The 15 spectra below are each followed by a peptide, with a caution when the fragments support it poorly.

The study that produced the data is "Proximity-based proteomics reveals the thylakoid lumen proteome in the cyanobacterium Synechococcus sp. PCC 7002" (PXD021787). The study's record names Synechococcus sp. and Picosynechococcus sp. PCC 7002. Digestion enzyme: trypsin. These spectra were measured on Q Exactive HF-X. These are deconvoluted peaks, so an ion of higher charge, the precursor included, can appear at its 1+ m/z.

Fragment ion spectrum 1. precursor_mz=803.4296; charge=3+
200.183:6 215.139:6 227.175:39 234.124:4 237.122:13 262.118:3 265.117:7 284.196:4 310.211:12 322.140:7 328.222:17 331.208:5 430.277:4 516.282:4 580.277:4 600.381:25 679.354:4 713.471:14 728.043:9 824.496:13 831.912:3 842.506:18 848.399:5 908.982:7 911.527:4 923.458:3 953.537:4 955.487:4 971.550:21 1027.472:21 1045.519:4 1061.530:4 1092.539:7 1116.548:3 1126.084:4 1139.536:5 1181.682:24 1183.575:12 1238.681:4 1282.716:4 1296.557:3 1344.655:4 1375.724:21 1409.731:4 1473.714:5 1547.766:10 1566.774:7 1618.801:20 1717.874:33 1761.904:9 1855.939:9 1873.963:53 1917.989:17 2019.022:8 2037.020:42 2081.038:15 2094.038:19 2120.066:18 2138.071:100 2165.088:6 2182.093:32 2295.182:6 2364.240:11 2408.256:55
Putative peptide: LITYGVVAGDVTPIEEIGLVGVR + a calcium ion in place of two protons (+37.947 Da) (site open)
Assignment confidence: 90%
Not ruled out: none
Fragment ions:
mz,ion
227.175,b2+
284.196,int(IGL)
310.211,b3-H2O+
322.140,int(TYG)
328.222,b3+
331.208,y3+
430.277,y4+
600.381,y6+
713.471,y7+
728.043,y21+++
824.496,y8-H2O+
831.912,y16++
842.506,y8+
953.537,y9-H2O+
971.550,y9+
1027.472,b10+
1181.682,y11+
1282.716,y12+
1566.774,b15+
1761.904,y17+
1917.989,y19+
2081.038,y20+
2165.088,y21-NH3+
2182.093,y21+
2295.182,y22+
2408.256,prec+

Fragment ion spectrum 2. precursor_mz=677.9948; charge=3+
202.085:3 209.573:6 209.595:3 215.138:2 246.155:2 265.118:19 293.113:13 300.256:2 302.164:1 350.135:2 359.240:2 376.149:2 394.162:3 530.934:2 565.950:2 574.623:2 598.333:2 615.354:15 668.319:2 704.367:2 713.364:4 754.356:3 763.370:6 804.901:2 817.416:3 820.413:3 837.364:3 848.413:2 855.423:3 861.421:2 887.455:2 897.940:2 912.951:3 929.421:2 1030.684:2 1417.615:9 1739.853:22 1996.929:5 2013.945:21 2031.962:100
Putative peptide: YETLSYLPPLSDQQIAR plus a calcium ion in place of two protons (+37.947 Da), site not determined
Assignment confidence: 40%
Not ruled out: none
Fragment ions:
mz,ion
246.155,y2+
265.118,a2+
293.113,b2+
359.240,y3+
376.149,b3-H2O+
394.162,b3+
598.333,y5-NH3+
615.354,y5+
754.356,y13-H2O++
763.370,y13++
861.421,y15-H2O++
1417.615,b12+
1739.853,y15+
2031.962,prec+

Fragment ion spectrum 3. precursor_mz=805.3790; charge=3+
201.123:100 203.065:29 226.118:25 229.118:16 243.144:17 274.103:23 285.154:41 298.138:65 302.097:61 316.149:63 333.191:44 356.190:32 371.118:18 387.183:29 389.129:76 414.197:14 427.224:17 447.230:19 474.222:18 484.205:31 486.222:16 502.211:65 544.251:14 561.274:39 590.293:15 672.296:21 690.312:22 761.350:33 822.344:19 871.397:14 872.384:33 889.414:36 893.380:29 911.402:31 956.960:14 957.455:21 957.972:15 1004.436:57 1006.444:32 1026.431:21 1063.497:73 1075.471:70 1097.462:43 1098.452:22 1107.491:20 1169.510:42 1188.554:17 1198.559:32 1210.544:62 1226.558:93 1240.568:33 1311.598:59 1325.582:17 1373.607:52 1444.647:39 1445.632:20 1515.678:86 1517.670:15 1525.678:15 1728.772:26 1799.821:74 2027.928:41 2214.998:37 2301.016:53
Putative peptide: LSDADIANVAAYIADQAENNKW with a sodium ion in place of a proton (+21.982 Da); the site is not settled
Assignment confidence: 90%
Not ruled out: none
Fragment ions:
mz,ion
201.123,b2+
203.065,int(SD)
229.118,int(DI)
243.144,int(NK)
274.103,int(SDA)
285.154,int(ANV)
298.138,b3-H2O+
302.097,int(DAD)
316.149,b3+
333.191,y2+
356.190,int(ANVA)
387.183,b4+
389.129,int(SDAD)
414.197,int(DIAN)
447.230,y3+
484.205,b5-H2O+
502.211,b5+
544.251,y4-NH3+
561.274,y4+
690.312,y5+
761.350,y6+
871.397,y7-H2O+
872.384,y7-NH3+
889.414,y7+
956.960,y17++
957.455,y17++ iso1
1026.431,y8+
1097.462,y9+
1107.491,y20++
1210.544,y10+
1373.607,y11+
1444.647,y12+
1515.678,y13+
1728.772,y15+
1799.821,y16+
2027.928,y18+
2301.016,y21+

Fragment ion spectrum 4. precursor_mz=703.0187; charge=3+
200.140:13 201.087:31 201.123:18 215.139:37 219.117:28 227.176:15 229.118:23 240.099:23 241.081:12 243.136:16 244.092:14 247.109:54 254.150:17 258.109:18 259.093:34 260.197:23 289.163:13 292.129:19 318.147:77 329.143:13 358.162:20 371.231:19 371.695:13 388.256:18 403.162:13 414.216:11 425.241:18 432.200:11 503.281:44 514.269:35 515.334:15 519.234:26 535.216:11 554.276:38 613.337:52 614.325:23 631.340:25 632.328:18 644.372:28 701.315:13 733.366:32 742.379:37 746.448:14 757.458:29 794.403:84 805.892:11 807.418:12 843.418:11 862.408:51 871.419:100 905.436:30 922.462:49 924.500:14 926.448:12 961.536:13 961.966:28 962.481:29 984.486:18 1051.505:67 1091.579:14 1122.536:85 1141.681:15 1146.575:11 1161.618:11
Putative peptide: AIAQLQELGAEVETISC(+57.02)PR plus a sodium ion in place of a proton (+21.982 Da), site not determined
Assignment confidence: 40%
Not ruled out: none
Fragment ions:
mz,ion
432.200,y3+
519.234,y4+
733.366,y6+
862.408,y7+
926.448,y16++
961.966,y17++
1146.575,b11+

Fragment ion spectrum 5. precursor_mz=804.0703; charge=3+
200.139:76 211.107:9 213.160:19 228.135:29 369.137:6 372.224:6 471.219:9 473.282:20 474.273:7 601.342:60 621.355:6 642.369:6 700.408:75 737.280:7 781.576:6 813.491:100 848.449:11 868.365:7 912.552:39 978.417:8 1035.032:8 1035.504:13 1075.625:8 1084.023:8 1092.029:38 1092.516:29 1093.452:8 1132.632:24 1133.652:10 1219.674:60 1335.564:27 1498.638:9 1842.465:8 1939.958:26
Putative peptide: NLNEEDLQNVSGYVLVQAQVR, carrying a sodium ion in place of a proton (+21.982 Da) at an undetermined site
Assignment confidence: 90%
Not ruled out: none
Fragment ions:
mz,ion
200.139,a2+
211.107,b2-NH3+
213.160,int(VL)
228.135,b2+
471.219,b4+
473.282,y4+
601.342,y5+
700.408,y6+
737.280,b6+
813.491,y7+
912.552,y8+
978.417,b8+
1035.032,y18++
1075.625,y9+
1092.029,y19++
1132.632,y10+
1219.674,y11+
1335.564,b12+
1498.638,b13+
1939.958,y17+

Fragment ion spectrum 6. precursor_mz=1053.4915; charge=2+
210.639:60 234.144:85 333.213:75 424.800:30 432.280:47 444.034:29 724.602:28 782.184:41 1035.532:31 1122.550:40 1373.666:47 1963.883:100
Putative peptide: AAPSSN(+0.98)GFGGHSSGSLSGDVVSK
Assignment confidence: 90%
Not ruled out: none
Molecular formula: C87H136N26O35; Calculated monoisotopic mass: 2104.9661 Da; Mass error: +1.1 ppm
Fragment ions:
mz,ion
234.144,y2+
333.213,y3+
432.280,y4+
1035.532,y11+
1122.550,y12+
1373.666,y15+
1963.883,y21+

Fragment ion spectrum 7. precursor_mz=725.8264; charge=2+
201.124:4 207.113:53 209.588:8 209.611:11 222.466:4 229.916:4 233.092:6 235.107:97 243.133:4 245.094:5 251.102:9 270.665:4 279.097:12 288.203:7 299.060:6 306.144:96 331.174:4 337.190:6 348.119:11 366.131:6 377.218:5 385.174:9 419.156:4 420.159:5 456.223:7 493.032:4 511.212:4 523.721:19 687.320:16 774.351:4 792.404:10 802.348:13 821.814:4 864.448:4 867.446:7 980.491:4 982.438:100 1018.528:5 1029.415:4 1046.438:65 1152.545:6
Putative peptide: AYAVPM(+15.99)DFYW(+15.99)R
Assignment confidence: 65%
Not ruled out: AYAVP(+15.99)MDFYW(+15.99)R (confidence 5%)
Positional isomers that this scan does not fully resolve.
Fragment ions (top candidate):
mz,ion
207.113,a2+
235.107,b2+
245.094,int(PM(+15.99))
306.144,b3+
523.721,y7++
687.320,y4+
802.348,y5+
982.438,y7-CH4SO+
1029.415,y7-NH3+
1046.438,y7+
1152.545,y9-CH4SO+

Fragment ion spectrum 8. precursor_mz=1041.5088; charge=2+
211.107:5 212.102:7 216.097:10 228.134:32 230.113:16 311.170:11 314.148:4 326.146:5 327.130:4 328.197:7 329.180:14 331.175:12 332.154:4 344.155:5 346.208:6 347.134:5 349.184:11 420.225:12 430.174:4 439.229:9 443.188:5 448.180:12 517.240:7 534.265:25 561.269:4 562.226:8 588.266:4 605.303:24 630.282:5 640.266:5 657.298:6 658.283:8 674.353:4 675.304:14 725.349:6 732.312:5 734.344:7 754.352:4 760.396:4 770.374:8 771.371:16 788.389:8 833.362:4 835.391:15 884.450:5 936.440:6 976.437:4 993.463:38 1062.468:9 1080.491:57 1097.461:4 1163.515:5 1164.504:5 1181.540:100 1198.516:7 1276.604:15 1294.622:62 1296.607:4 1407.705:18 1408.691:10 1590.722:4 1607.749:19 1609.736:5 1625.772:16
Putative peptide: no peptide assigned

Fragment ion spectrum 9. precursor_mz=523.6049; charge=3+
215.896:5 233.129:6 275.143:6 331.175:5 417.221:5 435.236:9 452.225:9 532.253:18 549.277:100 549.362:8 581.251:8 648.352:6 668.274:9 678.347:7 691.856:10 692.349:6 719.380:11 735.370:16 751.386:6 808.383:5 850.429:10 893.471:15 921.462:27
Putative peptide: VSAADISLAAVPYRN and a sodium ion in place of a proton (+21.982 Da), position not fixed by the fragments
Assignment confidence: 40%
Not ruled out: none
Fragment ions:
mz,ion
275.143,y4++
417.221,int(PYR)
452.225,y3+
532.253,y4-NH3+
549.277,y4+
648.352,y5+
691.856,y13++
719.380,y6+
735.370,y14++
850.429,b9+
893.471,a10+
921.462,b10+

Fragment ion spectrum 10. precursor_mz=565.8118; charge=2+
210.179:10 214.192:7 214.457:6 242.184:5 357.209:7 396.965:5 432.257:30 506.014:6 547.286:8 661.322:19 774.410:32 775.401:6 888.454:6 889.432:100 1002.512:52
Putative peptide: KIDLNN(+0.98)ASVR
Assignment confidence: 95%
Not ruled out: KIDLN(+0.98)NASVR (confidence 5%)
Positional isomers that this scan does not fully resolve.
Molecular formula: C47H83N15O17; Calculated monoisotopic mass: 1129.6091 Da; Mass error: -0.1 ppm
Fragment ions (top candidate):
mz,ion
214.192,a2+
242.184,b2+
357.209,b3+
432.257,y4+
547.286,y5+
661.322,y6+
774.410,y7+
889.432,y8+
1002.512,y9+

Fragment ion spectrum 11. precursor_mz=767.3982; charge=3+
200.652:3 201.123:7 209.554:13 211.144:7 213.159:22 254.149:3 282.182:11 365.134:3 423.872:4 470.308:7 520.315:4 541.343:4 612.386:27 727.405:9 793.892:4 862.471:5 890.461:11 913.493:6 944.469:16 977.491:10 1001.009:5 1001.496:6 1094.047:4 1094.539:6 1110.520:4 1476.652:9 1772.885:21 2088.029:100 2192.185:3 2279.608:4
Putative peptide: none found

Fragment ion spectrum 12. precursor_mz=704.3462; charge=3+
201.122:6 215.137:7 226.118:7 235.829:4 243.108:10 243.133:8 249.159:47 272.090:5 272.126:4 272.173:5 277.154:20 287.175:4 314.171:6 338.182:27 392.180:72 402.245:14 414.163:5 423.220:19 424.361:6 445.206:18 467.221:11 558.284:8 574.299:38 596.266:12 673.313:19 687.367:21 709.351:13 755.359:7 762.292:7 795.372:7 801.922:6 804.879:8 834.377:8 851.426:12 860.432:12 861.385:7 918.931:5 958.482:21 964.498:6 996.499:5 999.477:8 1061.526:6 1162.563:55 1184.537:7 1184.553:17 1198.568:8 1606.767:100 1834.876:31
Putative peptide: LYDLPPLDPQEVIEEYR, carrying a sodium ion in place of a proton (+21.982 Da) at an undetermined site
Assignment confidence: 90%
Not ruled out: none
Fragment ions:
mz,ion
215.137,int(IE-CO)
226.118,int(PQ)
243.133,int(IE)
249.159,a2+
277.154,b2+
338.182,y2+
392.180,b3+
423.220,int(DLPP)
445.206,int(PPLD(+21.98))
467.221,y3+
596.266,y4+
709.351,y5+
755.359,y12++
795.372,y13-NH3++
851.426,y14-H2O++
860.432,y14++
999.477,y16++
1162.563,y9+
1606.767,y13+
1834.876,y15+

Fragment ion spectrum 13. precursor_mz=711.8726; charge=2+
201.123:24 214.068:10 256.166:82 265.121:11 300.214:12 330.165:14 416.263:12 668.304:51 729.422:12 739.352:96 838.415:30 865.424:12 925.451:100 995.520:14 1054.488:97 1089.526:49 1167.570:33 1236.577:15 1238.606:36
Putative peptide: AIALESVAGAYW(+15.99)R
Assignment confidence: 70%
Not ruled out: none
Fragment ions:
mz,ion
256.166,b3+
330.165,int(LES)
668.304,y5+
739.352,y6+
838.415,y7+
925.451,y8+
1054.488,y9+
1167.570,y10+
1238.606,y11+

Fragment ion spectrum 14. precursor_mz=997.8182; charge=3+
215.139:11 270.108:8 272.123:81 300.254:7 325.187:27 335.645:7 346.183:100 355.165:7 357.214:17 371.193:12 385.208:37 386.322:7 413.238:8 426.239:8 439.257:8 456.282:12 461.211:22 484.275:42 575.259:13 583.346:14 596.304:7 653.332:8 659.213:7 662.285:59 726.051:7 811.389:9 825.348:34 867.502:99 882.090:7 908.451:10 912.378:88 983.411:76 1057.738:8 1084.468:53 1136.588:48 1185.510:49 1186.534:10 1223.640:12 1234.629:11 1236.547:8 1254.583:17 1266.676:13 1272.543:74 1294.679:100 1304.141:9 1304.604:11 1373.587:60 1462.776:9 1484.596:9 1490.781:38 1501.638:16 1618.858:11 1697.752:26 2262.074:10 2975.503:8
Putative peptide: AAEIVVQRPGDSAPVQTSTTASYSNN(+0.98)GNR
Assignment confidence: 98%
Not ruled out: none
Molecular formula: C123H199N39O48; Calculated monoisotopic mass: 2990.4330 Da; Mass error: -0.1 ppm
Fragment ions:
mz,ion
270.108,int(PGD)
272.123,b3+
325.187,int(PVQ)
346.183,y3+
357.214,a4+
385.208,b4+
413.238,int(AEIV)
456.282,a5+
461.211,y4+
484.275,b5+
575.259,y5+
583.346,b6+
662.285,y6+
825.348,y7+
867.502,b8+
912.378,y8+
983.411,y9+
1084.468,y10+
1136.588,b11+
1185.510,y11+
1223.640,b12+
1254.583,y24++
1266.676,a13+
1272.543,y12+
1294.679,b13+
1304.141,y25++
1373.587,y13+
1484.596,y14-NH3+
1490.781,b15+
1501.638,y14+
1618.858,b16+
1697.752,y16+

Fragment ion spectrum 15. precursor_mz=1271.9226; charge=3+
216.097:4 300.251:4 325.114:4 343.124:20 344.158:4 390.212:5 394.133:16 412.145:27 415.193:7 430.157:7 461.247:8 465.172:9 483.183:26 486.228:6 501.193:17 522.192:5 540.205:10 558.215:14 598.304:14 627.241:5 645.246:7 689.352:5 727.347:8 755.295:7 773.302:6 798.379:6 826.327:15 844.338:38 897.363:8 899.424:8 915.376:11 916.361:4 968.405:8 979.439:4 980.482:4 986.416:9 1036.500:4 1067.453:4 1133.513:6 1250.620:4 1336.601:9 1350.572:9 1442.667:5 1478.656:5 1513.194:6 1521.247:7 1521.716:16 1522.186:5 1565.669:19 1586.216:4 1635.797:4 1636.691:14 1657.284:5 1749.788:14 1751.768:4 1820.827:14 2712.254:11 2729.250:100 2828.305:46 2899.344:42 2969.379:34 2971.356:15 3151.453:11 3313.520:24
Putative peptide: SN(-17.03)GTSAGSQAAAVGGDLTSQIHALASQGC(+57.02)SFTAEHANTR
Assignment confidence: 70%
Not ruled out: none
Fragment ions:
mz,ion
216.097,int(SQ)
325.114,b4-H2O+
343.124,b4+
344.158,int(AGSQ)
390.212,y3+
412.145,b5-H2O+
430.157,b5+
461.247,y4+
483.183,b6-H2O+
501.193,b6+
540.205,b7-H2O+
558.215,b7+
598.304,y5+
627.241,b8-H2O+
645.246,b8+
727.347,y6+
755.295,b9-H2O+
773.302,b9+
798.379,y7+
826.327,b10-H2O+
844.338,b10+
897.363,b11-H2O+
899.424,y8+
915.376,b11+
968.405,b12-H2O+
979.439,y18++
986.416,b12+
1133.513,y10+
1250.620,y23++
1336.601,y25++
1350.572,y12+
1478.656,y13+
1521.247,y30++
1565.669,y14+
1636.691,y15+
1657.284,y33++
1749.788,y16+
1820.827,y17+
2712.254,y26-NH3+
2729.250,y26+
2828.305,y27+
2899.344,y28+
3151.453,y31-H2O+
3313.520,y33+